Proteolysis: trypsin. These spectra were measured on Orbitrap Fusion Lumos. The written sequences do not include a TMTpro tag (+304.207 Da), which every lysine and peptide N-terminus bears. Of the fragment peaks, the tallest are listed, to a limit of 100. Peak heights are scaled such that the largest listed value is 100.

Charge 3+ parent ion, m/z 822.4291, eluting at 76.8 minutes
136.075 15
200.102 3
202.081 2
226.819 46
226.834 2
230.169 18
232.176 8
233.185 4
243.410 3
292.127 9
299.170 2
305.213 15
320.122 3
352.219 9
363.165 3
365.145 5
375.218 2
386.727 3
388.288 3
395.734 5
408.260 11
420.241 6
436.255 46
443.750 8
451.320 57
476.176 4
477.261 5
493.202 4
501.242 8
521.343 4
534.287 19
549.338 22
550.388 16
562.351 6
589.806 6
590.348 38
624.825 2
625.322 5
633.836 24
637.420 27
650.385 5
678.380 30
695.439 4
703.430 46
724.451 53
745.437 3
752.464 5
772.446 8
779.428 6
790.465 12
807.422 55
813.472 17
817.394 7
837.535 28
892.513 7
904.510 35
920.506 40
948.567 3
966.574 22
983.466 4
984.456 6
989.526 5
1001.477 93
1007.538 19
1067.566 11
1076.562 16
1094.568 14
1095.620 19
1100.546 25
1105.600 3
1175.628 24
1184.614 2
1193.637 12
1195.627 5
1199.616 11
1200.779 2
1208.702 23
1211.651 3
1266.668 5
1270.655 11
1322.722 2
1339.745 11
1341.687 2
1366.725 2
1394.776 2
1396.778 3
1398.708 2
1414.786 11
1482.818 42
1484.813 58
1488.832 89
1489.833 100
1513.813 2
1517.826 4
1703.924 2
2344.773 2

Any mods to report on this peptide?
None.

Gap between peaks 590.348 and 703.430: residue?
Measured gap 113.082 versus residue mass 113.084: a match to leucine or isoleucine (L/I).

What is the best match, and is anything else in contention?
DGIISNYQAVVPSTWNSGPR, near certain

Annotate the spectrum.
136.08  imm(Y)
200.10  y4-NH3++
299.17  int QAV
305.21  whole tag
363.17  int YQA
365.15  int SNY
420.24  b1+
477.26  b2+
493.20  int SNYQ
501.24  y9++
562.35  a3+
590.35  b3+
703.43  b4+
772.45  b5-H2O+
790.47  b5+
817.39  y7+
904.51  b6+
983.47  y9-H2O+
984.46  y9-NH3+
1001.48  y9+
1067.57  b7+
1100.55  y10+
1195.63  b8+
1199.62  y11+
1266.67  b9+
1270.66  y12+
1398.71  y13+

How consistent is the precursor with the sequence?
Calculation gives m/z 822.4297, hence an error of -0.7 ppm.

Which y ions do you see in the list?
y7, y9, y10, y11, y12 and y13.